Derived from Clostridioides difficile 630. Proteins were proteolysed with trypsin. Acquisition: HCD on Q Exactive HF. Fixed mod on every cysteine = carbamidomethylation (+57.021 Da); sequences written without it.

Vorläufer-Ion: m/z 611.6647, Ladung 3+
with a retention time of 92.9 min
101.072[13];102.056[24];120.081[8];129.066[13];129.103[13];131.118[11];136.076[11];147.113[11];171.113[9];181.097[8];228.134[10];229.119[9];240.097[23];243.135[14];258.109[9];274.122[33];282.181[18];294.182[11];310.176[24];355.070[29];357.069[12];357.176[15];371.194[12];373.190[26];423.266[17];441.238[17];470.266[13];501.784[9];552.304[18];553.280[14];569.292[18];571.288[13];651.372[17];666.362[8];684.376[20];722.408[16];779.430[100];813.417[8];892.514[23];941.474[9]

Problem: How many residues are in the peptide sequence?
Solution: Length: 16 residues.

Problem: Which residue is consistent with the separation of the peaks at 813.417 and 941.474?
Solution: The gap is 128.057, which matches glutamine (Q), residue mass 128.059.

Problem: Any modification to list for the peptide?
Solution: None.

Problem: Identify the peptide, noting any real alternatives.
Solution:
1. LCVPTLEQIGAVELYK (prob. 99%)

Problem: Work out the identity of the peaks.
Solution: 101.072 is imm. Q, 102.056 is imm. E, 129.066 is int(GA), 129.103 is y1-H2O+, 136.076 is imm. Y, 147.113 is y1+, 171.113 is int(IG), 228.134 is int(GAV), 229.119 is int(VE), 240.097 is int(EQ-H2O), 243.135 is int(LE), 258.109 is int(EQ), 274.122 is b2+, 310.176 is y2+, 357.176 is int(GAVE), 371.194 is int(LEQ), 373.190 is b3+, 441.238 is int(PTLE), 501.784 is y9-H2O++, 552.304 is y4+, 553.280 is b5-H2O+, 569.292 is int(PTLEQ), 571.288 is b5+, 651.372 is y5+, 666.362 is b6-H2O+, 684.376 is b6+, 722.408 is y6+, 779.430 is y7+, 813.417 is b7+, 892.514 is y8+, 941.474 is b8+

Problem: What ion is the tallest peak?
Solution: The annotation at m/z 779.430 is y7+, which stands for the last 7 residues (GAVELYK), charge 1+.

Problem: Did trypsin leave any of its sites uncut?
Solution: None.